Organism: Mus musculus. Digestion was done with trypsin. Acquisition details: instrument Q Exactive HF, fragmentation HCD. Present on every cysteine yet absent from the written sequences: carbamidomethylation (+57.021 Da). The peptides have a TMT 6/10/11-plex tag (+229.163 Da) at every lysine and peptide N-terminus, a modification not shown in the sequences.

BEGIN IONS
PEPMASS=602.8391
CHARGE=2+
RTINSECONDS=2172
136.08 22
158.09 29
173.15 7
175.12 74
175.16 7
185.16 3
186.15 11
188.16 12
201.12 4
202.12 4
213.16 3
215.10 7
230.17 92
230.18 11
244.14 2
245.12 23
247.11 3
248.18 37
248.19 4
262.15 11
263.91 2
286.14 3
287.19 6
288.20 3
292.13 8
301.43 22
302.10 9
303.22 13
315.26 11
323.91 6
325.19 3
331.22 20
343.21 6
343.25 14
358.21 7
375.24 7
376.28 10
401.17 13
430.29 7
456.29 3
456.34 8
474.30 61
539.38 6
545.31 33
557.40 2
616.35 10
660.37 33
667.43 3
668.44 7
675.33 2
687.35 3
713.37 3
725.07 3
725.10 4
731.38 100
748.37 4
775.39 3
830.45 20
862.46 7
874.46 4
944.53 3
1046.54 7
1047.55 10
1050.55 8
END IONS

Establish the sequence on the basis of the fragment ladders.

Precursor at m/z 602.8391 and 2+, hence neutral mass 1203.664 Da.

y ions, from the C-terminus, starting at water plus a proton (19.018):
y1 175.12: +156.10 = R
y2 262.15: +87.03 = S
y3 375.24: +113.09 = L/I
y4 474.30: +99.06 = V
y ion 660.37: +186.07 = possibly W, or A + D, or E + G
y ion 775.39: +115.02 = D
y ion 874.46: +99.07 = V
Gap from the last y ion to MH+: 330.21 = T with the terminal +229.16

We read the b series from the N-terminus, starting from a proton (1.007):
b1 331.22: +330.21 = T with the terminal +229.16
b2 430.29: +99.07 = V
b3 545.31: +115.02 = D
b4 616.35: +71.04 = A
b5 731.38: +115.03 = D
b6 830.45: +99.07 = V
The gap from the last b ion to the whole peptide (MH+, less water) is 356.21, which corresponds to residues left unassigned

The peptide assignment is TVDADVLSR, for which the calculated mass is 1203.666 Da. Caveat: nothing in these steps tells L from I.

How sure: 99%
Fragment assignments: 158.09: y1-NH3, 175.12: y1, 185.16: int(VL-CO), 201.12: int(LS), 213.16: int(VL), 215.10: int(VD), 230.17: whole tag, 244.14: y2-H2O, 245.12: y2-NH3, 262.15: y2, 286.14: int(VDA), 302.10: int(DAD), 303.22: a1, 331.22: b1, 358.21: y3-NH3, 375.24: y3, 401.17: int(VDAD), 430.29: b2, 456.29: y4-H2O, 474.30: y4, 545.31: b3, 616.35: b4, 660.37: y6, 713.37: b5-H2O, 731.38: b5, 775.39: y7, 830.45: b6, 874.46: y8